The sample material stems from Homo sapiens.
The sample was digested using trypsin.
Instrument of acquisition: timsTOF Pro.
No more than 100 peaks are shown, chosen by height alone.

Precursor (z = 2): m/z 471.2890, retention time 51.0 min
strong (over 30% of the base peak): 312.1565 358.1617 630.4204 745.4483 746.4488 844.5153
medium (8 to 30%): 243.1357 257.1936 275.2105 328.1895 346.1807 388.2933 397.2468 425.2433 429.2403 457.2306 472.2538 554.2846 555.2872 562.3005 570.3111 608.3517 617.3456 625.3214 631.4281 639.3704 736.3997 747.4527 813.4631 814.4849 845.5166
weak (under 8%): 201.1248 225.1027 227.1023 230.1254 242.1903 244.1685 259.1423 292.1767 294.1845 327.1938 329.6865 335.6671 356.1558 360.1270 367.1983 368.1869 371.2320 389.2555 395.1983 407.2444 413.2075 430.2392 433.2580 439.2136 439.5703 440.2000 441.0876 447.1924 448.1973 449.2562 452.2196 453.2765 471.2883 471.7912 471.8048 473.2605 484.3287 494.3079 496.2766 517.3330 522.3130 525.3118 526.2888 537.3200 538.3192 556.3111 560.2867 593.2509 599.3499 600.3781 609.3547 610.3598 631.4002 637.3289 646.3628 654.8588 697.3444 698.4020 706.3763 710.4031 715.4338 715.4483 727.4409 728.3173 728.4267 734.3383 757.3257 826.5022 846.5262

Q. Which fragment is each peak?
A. 275.2105 = y2 +KK, 388.2933 = y3 +L, 517.3330 = y4 +E, 630.4204 = y5 +L, 745.4483 = y6 +D, 844.5153 = y7 +V, 312.1565 = b3 +PVD, 425.2433 = b4 +L, 554.2846 = b5 +E, 727.4409 = y6-H2O, 728.4267 = y6-NH3, 826.5022 = y7-H2O, 397.2468 = a4, 526.2888 = a5, 471.2883 = precursor++, 243.1357 = LE internal, 328.1895 = VDL internal, 358.1617 = DLE internal, 371.2320 = ELK internal, 457.2306 = VDLE internal, 471.7912 = precursor++ 13C, 631.4281 = y5 13C, 746.4488 = y6 13C, 747.4527 = y6 13C2, 845.5166 = y7 13C, 846.5262 = y7 13C2

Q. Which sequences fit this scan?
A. PVDLELKK
ID confidence: very strong

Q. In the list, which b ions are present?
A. b3, b4 and b5.

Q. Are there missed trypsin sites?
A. Uncut after K7; total 1.